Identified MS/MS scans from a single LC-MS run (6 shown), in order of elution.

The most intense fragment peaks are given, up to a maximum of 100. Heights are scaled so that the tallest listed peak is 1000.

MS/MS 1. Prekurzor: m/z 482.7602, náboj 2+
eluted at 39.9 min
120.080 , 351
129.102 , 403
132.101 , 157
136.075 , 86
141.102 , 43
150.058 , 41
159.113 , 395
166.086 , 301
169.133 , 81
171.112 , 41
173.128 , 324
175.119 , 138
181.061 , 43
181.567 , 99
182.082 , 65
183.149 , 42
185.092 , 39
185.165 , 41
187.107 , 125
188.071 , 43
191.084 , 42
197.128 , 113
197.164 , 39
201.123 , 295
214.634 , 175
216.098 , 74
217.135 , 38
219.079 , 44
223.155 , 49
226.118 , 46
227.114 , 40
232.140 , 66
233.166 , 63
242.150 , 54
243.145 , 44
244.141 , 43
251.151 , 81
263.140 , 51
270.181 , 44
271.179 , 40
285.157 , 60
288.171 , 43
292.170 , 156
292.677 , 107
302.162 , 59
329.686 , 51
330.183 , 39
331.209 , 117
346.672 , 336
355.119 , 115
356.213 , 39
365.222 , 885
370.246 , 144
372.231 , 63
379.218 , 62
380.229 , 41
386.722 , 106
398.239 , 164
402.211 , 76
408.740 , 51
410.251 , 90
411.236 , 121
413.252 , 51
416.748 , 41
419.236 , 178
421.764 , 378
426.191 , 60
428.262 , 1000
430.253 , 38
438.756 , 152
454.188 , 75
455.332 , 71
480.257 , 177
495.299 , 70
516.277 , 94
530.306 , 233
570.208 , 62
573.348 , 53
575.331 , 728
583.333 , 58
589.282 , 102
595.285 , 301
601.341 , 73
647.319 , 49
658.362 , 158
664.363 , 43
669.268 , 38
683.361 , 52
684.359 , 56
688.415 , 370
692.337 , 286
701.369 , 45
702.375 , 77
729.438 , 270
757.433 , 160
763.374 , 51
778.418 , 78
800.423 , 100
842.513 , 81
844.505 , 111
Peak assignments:
  132.101 y1 +L
  263.140 y2 +M
  664.363 y6
  778.418 y7 +N
  187.107 b2 +SV
  516.277 b5 +NKS
  702.375 b7 +VS
  411.236 b4-H2O
  684.359 b7-H2O
  159.113 a2
Proposed sequence: SVNKSVSML (fairly confident)

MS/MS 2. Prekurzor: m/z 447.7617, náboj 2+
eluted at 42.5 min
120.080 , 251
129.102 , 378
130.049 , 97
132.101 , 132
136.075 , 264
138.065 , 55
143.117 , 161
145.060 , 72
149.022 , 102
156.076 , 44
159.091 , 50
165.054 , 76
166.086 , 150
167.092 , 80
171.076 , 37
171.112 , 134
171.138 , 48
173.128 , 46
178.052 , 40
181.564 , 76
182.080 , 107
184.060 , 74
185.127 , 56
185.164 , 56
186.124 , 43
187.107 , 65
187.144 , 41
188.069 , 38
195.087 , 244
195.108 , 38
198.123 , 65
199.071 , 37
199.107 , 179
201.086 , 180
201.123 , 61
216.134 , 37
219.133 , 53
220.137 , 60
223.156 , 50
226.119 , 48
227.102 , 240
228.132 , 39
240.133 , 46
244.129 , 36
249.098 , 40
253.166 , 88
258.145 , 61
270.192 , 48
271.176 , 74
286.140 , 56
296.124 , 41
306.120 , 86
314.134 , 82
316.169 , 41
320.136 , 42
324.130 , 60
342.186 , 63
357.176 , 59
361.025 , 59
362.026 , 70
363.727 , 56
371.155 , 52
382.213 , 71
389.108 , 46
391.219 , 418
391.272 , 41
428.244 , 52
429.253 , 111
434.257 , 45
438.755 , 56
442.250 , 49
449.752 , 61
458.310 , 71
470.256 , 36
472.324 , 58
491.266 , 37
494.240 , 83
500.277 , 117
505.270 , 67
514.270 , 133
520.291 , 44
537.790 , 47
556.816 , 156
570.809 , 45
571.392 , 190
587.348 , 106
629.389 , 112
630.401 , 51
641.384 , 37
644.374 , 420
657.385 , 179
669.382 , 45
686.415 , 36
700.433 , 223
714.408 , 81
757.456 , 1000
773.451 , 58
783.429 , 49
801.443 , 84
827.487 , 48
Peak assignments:
  132.101 y1 +L
  472.324 y4 +AIR
  571.392 y5 +V
  700.433 y6 +E
  757.456 y7 +G
  195.087 b2 +HG
  324.130 b3 +E
  494.240 b5 +VA
  382.213 b7²⁺ +IR
  270.192 y2-H2O
  271.176 y2-NH3
  306.120 b3-H2O
  167.092 a2
  438.755 p-H2O²⁺
  286.140 internal-GEV
  357.176 internal-GEVA
Proposed sequence: HGEVAIRL (confident)

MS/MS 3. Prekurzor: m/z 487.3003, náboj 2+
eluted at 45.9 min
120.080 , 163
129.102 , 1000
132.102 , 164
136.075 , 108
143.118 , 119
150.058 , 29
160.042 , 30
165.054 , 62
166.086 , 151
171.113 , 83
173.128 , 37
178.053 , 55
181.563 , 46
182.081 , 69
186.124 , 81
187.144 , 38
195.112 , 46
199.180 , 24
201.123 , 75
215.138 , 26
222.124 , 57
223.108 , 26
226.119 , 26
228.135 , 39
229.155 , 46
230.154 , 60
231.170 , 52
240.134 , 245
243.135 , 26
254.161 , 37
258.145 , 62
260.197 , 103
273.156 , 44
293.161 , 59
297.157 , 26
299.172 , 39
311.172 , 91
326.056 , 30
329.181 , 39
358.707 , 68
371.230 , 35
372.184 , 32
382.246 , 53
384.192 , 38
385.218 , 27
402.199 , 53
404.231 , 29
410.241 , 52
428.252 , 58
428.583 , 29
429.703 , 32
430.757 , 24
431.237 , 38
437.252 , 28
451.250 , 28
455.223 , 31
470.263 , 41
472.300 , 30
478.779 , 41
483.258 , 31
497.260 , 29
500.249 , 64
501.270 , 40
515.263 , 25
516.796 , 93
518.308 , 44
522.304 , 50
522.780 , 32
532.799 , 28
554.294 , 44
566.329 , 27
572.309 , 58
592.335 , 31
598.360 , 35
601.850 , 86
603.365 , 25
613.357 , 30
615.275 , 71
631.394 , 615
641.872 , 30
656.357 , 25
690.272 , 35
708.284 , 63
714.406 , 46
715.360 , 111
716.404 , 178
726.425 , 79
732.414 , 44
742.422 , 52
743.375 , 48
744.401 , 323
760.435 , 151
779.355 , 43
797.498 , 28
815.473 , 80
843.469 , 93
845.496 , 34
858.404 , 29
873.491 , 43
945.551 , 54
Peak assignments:
  132.102 y1 +L
  260.197 y2 +K
  603.365 y5 +ELT
  732.414 y6 +E
  845.496 y7 +L
  371.230 b3 +KLE
  613.357 b5 +EL
  714.406 b6 +T
  229.155 y4-NH3²⁺
  478.779 p-NH3²⁺
Proposed sequence: KLEELTKL (fairly confident)
Probable co-eluting peptide: EKAVSGKEPRFVL/3 at m/z 487.28, with y2 231.170, b2 258.145, b3 329.181, b4 428.252, y5 631.394, y6 760.435, y8 945.551

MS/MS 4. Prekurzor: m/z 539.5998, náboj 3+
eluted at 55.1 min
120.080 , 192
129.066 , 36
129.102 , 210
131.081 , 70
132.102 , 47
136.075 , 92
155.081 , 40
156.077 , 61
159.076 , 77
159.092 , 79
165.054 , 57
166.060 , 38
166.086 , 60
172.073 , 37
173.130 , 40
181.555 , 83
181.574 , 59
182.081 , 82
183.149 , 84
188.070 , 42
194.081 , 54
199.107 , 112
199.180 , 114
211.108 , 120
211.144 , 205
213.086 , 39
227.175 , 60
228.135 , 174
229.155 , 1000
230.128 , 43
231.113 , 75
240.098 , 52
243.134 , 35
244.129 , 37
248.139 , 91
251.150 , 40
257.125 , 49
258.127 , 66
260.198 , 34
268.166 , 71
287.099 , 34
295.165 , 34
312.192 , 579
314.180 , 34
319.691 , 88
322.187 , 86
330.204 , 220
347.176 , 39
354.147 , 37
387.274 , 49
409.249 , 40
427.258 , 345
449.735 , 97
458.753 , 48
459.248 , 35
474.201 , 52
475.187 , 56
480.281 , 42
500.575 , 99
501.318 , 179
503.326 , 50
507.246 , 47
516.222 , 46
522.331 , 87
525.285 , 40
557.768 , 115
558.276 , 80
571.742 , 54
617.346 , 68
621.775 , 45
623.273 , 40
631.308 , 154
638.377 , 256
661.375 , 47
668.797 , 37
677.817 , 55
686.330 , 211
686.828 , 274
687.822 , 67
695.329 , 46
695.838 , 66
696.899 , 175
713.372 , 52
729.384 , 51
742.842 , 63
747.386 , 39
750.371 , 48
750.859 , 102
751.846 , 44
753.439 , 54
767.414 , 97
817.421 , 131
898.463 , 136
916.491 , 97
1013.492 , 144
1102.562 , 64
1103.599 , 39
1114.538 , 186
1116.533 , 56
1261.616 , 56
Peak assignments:
  132.102 y1 +L
  387.274 y3 +RV
  501.318 y4 +N
  638.377 y5 +H
  319.691 y5²⁺
  767.414 y6 +E
  898.463 y7 +M
  449.735 y7²⁺
  1013.492 y8 +D
  507.246 y8²⁺
  1114.538 y9 +T
  557.768 y9²⁺
  1261.616 y10 +F
  631.308 y10²⁺
  695.329 y11²⁺ +Q
  228.135 b2 +VQ
  686.330 y11-H2O²⁺
  686.828 y11-NH3²⁺
  750.371 y12-H2O²⁺
  750.859 y12-NH3²⁺
  211.108 b2-NH3
  120.080 immonium F
Proposed sequence: VQQFTDMEHNRVL (confident)

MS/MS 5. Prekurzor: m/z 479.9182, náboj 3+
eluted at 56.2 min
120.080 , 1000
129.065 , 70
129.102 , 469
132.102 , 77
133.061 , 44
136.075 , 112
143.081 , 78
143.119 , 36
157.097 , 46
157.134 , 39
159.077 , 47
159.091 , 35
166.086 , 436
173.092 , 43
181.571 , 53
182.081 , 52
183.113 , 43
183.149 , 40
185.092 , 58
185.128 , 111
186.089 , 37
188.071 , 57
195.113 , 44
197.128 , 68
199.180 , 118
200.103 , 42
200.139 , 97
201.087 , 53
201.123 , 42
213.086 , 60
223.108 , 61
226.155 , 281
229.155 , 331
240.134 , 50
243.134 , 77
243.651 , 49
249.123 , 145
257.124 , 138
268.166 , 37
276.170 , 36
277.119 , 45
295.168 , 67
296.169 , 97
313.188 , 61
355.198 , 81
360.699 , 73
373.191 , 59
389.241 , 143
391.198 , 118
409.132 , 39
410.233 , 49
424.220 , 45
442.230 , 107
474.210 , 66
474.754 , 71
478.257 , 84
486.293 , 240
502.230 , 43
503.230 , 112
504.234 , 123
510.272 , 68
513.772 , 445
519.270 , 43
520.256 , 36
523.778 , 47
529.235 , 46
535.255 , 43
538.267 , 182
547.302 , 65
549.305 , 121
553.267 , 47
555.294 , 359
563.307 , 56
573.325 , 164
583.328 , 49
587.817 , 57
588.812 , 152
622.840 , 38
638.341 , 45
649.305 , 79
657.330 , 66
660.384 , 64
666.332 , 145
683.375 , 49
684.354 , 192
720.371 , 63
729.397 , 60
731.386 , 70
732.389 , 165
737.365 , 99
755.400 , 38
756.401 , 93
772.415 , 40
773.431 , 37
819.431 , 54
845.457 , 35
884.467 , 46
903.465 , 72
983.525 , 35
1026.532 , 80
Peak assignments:
  132.102 y1 +L
  389.241 y3 +KE
  486.293 y4 +P
  243.651 y4²⁺
  573.325 y5 +S
  772.415 y7 +AQ
  276.170 b2 +KF
  391.198 b3 +D
  538.267 b4 +F
  666.332 b5 +Q
  737.365 b6 +A
  243.134 y2-H2O
  683.375 y6-H2O
  684.354 y6-NH3
  755.400 y7-NH3
  442.230 y8-NH3²⁺
  373.191 b3-H2O
  520.256 b4-H2O
  649.305 b5-NH3
  510.272 a4
  313.188 internal-SPK
  355.198 internal-PKE
  120.080 immonium F
Proposed sequence: KFDFQAQSPKEL (confident)

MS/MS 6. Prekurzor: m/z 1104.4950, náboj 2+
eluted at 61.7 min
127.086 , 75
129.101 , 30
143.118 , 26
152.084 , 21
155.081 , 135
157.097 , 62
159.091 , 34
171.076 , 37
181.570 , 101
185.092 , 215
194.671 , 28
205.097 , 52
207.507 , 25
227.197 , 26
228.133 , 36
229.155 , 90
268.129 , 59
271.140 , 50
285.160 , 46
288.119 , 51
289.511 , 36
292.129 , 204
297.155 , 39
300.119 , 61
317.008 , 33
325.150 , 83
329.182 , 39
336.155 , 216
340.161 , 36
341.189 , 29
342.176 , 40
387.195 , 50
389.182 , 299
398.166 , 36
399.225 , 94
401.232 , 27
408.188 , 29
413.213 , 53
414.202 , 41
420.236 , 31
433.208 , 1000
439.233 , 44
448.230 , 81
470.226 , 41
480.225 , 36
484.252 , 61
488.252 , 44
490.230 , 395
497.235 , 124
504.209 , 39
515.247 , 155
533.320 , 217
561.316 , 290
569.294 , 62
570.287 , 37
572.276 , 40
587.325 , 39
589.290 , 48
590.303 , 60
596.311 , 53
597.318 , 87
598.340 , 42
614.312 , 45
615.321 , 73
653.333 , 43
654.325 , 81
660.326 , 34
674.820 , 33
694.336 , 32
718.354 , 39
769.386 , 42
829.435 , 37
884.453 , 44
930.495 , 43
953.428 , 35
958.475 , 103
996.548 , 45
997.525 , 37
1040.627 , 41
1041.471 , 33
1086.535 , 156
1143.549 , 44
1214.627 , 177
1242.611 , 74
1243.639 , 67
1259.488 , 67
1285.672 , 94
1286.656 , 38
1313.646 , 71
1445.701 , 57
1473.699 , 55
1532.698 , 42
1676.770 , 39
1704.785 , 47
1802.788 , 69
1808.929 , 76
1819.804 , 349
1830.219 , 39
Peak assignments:
  205.097 y1 +W
  292.129 y2 +S
  389.182 y3 +P
  504.209 y4 +D
  448.230 b3 +RQY
  561.316 b4 +L
  829.435 b7 +PGN
  958.475 b8 +E
  1086.535 b9 +Q
  1143.549 b10 +G
  572.276 b10²⁺
  1242.611 b11 +V
  1313.646 b12 +A
  1473.699 b13 +C(cam)
  1704.785 b16 +SGS
  1819.804 b17 +D
  1802.788 b17-NH3
  420.236 a3
  533.320 a4
  1214.627 a11
  1285.672 a12
  1445.701 a13
  228.133 internal-GVA
  300.119 internal-SDP
  398.166 internal-PGNE
  414.202 internal-EQGV
  159.091 immonium W
Proposed sequence: RQYLPGNEQGVAC(cam)SGSDPSW (confident)

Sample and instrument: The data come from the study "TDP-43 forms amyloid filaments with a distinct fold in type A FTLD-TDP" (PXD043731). Sample organism: Homo sapiens. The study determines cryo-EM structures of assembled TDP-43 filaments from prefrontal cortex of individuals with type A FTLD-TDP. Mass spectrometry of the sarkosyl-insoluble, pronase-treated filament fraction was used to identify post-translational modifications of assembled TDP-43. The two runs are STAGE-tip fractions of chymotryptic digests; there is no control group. The peptides come from proteins digested with chymotrypsin. Instrument: Orbitrap Eclipse; fragmentation: HCD.